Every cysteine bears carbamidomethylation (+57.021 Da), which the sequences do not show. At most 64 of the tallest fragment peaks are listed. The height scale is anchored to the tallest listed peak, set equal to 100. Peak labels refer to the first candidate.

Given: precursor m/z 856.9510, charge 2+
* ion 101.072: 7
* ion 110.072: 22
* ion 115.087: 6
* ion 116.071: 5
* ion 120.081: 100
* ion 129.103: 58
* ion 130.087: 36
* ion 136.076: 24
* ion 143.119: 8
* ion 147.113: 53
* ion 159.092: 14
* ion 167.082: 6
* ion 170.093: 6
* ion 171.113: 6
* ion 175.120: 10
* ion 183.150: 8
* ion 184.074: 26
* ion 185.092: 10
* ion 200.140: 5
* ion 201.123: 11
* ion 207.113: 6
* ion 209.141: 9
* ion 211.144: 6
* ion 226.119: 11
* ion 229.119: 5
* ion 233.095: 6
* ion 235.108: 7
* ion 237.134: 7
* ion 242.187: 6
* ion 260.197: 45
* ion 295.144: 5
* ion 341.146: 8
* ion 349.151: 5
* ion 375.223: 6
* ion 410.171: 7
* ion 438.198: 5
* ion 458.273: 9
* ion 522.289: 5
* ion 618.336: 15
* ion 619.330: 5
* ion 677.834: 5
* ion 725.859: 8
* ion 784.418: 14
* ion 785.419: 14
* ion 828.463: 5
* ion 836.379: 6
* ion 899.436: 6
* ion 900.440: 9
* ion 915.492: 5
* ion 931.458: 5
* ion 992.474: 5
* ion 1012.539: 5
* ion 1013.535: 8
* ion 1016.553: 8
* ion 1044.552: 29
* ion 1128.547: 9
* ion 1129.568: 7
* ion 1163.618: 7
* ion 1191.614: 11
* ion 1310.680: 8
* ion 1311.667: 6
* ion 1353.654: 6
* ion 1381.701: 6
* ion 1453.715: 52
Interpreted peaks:
* 147.113 = y1
* 260.197 = y2
* 375.223 = y3
* 522.289 = y4
* 235.108 = b2
* 349.151 = b3
* 618.336 = b5
* 828.463 = b7
* 1044.552 = b9
* 1191.614 = b10
* 1453.715 = b12
* 129.103 = y1-H2O
* 130.087 = y1-NH3
* 242.187 = y2-H2O
* 207.113 = a2
* 1016.553 = a9
* 1163.618 = a10
* 183.150 = internal-PL-CO
* 201.123 = internal-LS
* 211.144 = internal-PL
* 229.119 = internal-DI
* 295.144 = internal-FF
* 410.171 = internal-FFD
* 120.081 = imm(F)
Potential peptides:
#1 FSNLRPLSEFFDIK (99%)
Monoisotopic mass: 1711.8934 Da | Bonds covered: 9 of 13 | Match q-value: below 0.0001 | Precursor neutral mass: 1711.887 Da

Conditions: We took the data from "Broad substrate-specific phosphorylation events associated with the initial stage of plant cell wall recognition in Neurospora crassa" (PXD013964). Sample origin: Neurospora crassa. The sample: strain: FGSC 2489; genotype: wild type; medium: Vogel's salts, pre-grown on 2% sucrose; treatment: D-galacturonic acid + L-rhamnose; dose: 1 mM each; time: 2 minute. The digestion used trypsin. Spectra from Q Exactive.